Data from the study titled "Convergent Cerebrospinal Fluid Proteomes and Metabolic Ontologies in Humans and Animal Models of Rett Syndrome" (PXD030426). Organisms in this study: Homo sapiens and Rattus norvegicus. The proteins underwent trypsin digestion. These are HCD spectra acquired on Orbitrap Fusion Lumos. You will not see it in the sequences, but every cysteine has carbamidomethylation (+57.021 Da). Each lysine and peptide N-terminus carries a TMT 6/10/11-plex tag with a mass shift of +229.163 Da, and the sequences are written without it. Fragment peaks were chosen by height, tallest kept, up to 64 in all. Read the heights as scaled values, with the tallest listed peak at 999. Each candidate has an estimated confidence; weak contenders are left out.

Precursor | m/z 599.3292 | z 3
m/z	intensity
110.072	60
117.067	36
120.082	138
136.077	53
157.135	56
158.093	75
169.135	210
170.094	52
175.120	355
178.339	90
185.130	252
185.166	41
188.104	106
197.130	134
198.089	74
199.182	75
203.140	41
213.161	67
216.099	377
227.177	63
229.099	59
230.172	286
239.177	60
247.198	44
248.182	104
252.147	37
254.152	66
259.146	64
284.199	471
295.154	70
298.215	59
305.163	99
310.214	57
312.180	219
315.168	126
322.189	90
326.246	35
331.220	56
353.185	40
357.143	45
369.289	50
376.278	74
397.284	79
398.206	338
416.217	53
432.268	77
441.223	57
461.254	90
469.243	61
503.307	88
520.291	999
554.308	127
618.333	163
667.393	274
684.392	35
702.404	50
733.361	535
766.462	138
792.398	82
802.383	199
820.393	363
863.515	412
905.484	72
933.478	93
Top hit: TTADDSLPVLLEHR
Probability correct: 99%
Runners-up: n/a
Formula: C75[13C]4H131N20[15N]O26
Intensity explained: 44%
Bonds covered: 13 of 13
Source protein: Arachidonate 12-lipoxygenase, 12R-type (ALOX12B, O75342)
Taxon: Homo sapiens
Observed mass: 1794.966 Da
Matched peaks:
y1 175.120
y2 312.180
y3 441.223
y4 554.308
y5 667.393
y6 766.462
y7 863.515
b1 331.220
b2 432.268
b3 503.307
b4 618.333
b5 733.361
b6 820.393
b7 933.478
y1-NH3 158.093
y2-NH3 295.154
b6-H2O 802.383
a6 792.398
a7 905.484
LPV internal 310.214
VLL internal 326.246
Imm-H 110.072
whole tag 230.172